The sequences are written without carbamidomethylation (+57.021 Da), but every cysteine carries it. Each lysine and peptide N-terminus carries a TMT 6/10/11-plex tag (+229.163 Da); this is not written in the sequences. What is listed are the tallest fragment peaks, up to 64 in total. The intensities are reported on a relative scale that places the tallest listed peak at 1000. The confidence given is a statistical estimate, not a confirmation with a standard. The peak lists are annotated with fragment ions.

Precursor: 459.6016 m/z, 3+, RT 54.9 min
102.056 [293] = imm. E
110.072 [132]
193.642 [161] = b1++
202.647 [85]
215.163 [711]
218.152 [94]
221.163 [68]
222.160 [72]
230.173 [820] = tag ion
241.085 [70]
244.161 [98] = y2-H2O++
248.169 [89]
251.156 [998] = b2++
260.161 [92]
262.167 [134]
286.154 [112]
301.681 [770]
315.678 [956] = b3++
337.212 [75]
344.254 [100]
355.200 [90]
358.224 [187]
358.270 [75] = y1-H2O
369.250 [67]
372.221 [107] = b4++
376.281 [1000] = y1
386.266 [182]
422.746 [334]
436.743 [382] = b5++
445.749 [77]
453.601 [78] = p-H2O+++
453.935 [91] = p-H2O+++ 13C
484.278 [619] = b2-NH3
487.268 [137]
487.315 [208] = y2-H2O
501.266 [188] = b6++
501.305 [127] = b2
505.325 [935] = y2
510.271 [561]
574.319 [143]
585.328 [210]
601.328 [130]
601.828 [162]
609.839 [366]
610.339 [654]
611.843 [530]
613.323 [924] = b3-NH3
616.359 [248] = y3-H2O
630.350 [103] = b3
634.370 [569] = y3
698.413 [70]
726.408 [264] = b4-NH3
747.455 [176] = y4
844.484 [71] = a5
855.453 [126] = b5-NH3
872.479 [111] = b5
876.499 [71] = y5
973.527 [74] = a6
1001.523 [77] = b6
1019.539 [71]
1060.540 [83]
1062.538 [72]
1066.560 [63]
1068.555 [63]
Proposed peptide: RDELEEK (0.99)
Modified residues: only the fixed ones
Chemical formula: C53[13C]8H103N13[15N]2O20
Monoisotopic mass: 1375.7713 Da
Precursor error: +8.5 ppm
Intensity explained: 59%
Cleavages seen: 6 of 6
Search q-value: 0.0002
Species: Desulfitobacterium hafniense
Precursor neutral mass: 1375.783 Da

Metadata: The sample is from Desulfitobacterium hafniense DCB-2. The sample: strain: DCB-2; material: cells; extract: OFF-Gel peptide fraction; fraction: 02. Enzyme: trypsin. The peptide ions were fragmented by HCD; the mass spectrometer was Orbitrap Fusion Lumos.